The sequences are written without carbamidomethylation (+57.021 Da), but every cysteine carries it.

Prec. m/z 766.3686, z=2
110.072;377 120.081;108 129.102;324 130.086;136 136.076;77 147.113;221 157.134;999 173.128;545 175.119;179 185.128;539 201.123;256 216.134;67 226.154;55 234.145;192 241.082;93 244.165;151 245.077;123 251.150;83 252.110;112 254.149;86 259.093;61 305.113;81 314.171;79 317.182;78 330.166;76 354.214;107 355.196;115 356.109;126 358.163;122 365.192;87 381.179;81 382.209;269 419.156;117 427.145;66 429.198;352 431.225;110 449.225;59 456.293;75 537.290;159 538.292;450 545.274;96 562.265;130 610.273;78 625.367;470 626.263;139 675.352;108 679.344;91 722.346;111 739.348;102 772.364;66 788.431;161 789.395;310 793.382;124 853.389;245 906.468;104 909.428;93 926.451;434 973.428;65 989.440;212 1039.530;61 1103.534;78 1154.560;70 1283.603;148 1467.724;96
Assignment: AIEDIHNLMNM[Oxidation]SK
Confidence: fair, 65%
Runners-up: AIEDIHNLM[Oxidation]NMSK [speculative, 30%]
These differ only in where the modification sits.
Precursor neutral mass: 1530.723 Da
Ions assigned, taking the likeliest candidate: 110.072 [immonium H]; 129.102 [y1-18]; 130.086 [y1-17]; 147.113 [y1]; 157.134 [a2]; 185.128 [b2]; 216.134 [y2-18]; 234.145 [y2]; 314.171 [b3]; 317.182 [y3-64]; 358.163 [internal-IED]; 365.192 [internal-IHN]; 381.179 [y3]; 429.198 [b4]; 431.225 [y4-64]; 562.265 [y5-64]; 626.263 [y5]; 675.352 [y6-64]; 679.344 [b6]; 739.348 [y6]; 789.395 [y7-64]; 793.382 [b7]; 853.389 [y7]; 906.468 [b8]; 926.451 [y8-64]; 973.428 [y8-17]; 1039.530 [y9-64]; 1103.534 [y9]; 1154.560 [y10-64]; 1283.603 [y11-64]

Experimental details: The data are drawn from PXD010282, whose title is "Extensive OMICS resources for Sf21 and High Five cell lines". Organisms in this study: Spodoptera frugiperda and Trichoplusia ni. Protein cleavage by trypsin. Where isotope peaks gave a fragment's charge, it was converted to its singly charged m/z.